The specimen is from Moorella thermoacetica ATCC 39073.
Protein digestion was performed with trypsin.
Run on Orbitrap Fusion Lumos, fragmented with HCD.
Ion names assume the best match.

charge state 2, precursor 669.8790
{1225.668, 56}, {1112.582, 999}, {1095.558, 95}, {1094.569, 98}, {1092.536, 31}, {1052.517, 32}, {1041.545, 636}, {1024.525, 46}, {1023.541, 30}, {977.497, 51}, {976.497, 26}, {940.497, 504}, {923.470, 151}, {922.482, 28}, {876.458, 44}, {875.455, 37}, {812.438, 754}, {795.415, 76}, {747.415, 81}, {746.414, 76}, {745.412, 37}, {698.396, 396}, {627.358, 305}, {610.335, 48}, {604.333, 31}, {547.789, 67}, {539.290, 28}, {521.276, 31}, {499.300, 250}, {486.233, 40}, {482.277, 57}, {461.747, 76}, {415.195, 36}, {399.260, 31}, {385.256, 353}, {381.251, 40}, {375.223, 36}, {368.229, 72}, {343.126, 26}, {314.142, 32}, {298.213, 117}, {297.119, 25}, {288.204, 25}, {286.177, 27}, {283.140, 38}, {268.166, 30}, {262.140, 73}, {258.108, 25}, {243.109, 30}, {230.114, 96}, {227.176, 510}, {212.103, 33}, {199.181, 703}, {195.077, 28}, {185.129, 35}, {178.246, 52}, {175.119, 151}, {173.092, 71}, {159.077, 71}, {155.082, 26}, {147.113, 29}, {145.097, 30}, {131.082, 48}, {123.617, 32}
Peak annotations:
- 175.119: y1 +R
- 288.204: y2 +I
- 385.256: y3 +P
- 499.300: y4 +N
- 627.358: y5 +Q
- 698.396: y6 +A
- 812.438: y7 +N
- 940.497: y8 +Q
- 1041.545: y9 +T
- 521.276: y9^2
- 1112.582: y10 +A
- 1225.668: y11 +L
- 227.176: b2 +LL
- 298.213: b3 +A
- 399.260: b4 +T
- 368.229: y3-NH3
- 482.277: y4-NH3
- 610.335: y5-NH3
- 795.415: y7-NH3
- 923.470: y8-NH3
- 1023.541: y9-H2O
- 1024.525: y9-NH3
- 1094.569: y10-H2O
- 1095.558: y10-NH3
- 547.789: y10-H2O^2
- 604.333: y11-H2O^2
- 381.251: b4-H2O
- 199.181: a2
- 145.097: internal-AT-CO
- 155.082: internal-AT-H2O
- 173.092: internal-AT
- 185.129: internal-LA
- 212.103: internal-NP
- 230.114: internal-TQ
- 243.109: internal-QN
- 268.166: internal-LAT-H2O
- 286.177: internal-LAT
- 415.195: internal-ATQN
Call: LLATQNAQNPIR - firm
Modifications: none | Elemental formula: C57H99N19O18 | Precursor mass error: +1.4 ppm | Cleavages seen: 11 of 11 | Stretches of unproven order: none